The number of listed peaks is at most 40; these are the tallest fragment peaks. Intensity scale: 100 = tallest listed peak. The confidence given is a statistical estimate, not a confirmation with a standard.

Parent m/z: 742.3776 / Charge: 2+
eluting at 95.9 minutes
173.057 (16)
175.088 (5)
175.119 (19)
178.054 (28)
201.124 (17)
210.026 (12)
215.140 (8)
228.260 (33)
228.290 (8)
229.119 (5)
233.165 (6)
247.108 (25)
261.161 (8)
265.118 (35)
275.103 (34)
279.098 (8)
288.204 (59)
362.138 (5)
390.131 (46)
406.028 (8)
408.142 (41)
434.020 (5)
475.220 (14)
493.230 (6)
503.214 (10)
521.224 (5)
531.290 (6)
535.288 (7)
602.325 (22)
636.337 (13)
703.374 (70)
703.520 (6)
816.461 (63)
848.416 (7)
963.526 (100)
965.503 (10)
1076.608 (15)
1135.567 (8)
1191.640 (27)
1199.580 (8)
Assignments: 175.119 is y1 +R | 288.204 is y2 +I | 531.290 is y4 +QD | 602.325 is y5 +A | 703.374 is y6 +T | 816.461 is y7 +L | 963.526 is y8 +F | 1076.608 is y9 +I | 1191.640 is y10 +D | 408.142 is b3 +EYD | 521.224 is b4 +I | 275.103 is b2-H2O | 390.131 is b3-H2O | 503.214 is b4-H2O | 265.118 is a2 | 493.230 is a4 | 201.124 is DI-CO internal | 215.140 is LT internal | 229.119 is DI internal | 233.165 is IF-CO internal | 261.161 is IF internal | 279.098 is YD internal
Likeliest peptide: EYDIFLTAQDIR
Confidence in the match: 99%
Chemical formula: C67H102N16O22 | Monoisotopic mass: 1482.7355 Da | Matched intensity: 74% | Bond coverage: 9 of 11 | Precursor neutral mass: 1482.741 Da | Order not fixed by the main ion series: E1-Y2, Q9-D10

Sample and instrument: Origin (species): Temnothorax nylanderi. Protease used: trypsin. For these measurements the instrument was Q Exactive HF and fragmentation was done by HCD.